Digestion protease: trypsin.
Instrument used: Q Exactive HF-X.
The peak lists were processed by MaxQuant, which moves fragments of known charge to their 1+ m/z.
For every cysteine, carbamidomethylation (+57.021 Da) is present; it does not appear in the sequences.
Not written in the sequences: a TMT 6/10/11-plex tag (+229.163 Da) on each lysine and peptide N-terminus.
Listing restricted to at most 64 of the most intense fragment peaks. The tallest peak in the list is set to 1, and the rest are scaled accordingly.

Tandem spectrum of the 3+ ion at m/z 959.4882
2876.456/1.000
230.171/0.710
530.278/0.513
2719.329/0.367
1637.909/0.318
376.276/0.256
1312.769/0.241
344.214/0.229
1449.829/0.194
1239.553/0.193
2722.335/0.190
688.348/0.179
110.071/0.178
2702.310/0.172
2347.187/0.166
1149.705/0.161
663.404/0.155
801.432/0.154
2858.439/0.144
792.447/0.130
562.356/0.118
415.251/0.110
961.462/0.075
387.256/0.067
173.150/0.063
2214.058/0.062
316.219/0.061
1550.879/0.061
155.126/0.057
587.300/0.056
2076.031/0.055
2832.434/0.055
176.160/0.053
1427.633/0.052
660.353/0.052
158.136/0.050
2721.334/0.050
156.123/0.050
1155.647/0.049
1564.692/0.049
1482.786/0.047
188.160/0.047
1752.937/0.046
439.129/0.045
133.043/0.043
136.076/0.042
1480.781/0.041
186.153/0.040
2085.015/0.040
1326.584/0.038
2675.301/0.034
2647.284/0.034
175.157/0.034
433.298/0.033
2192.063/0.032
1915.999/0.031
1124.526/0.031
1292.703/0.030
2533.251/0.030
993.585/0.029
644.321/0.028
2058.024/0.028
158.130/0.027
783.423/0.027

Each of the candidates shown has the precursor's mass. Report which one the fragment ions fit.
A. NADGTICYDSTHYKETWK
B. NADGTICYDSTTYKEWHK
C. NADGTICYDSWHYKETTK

A, peptide NADGTICYDSTHYKETWK. Matching the b and y ions to the spectrum gives 28 for A, 20 for B and 18 for C.

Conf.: 99%
Labelled peaks:
  376.28 y1
  562.36 y2
  663.40 y3
  792.45 y4
  1149.71 y5
  1312.77 y6
  1449.83 y7
  1550.88 y8
  1637.91 y9
  1752.94 y10
  1916.00 y11
  2076.03 y12
  2347.19 y15
  2533.25 y17
  344.21 b1
  415.25 b2
  530.28 b3
  587.30 b4
  688.35 b5
  801.43 b6
  961.46 b7
  1124.53 b8
  1239.55 b9
  1326.58 b10
  1427.63 b11
  1564.69 b12
  2085.02 b14
  2214.06 b15
  2058.02 y12-H2O
  783.42 b6-H2O
  316.22 a1
  387.26 a2
  660.35 a5
  2876.46 precursor
  439.13 int. CYD
  110.07 H immonium
  133.04 C(cam) immonium
  136.08 Y immonium
  230.17 tag ion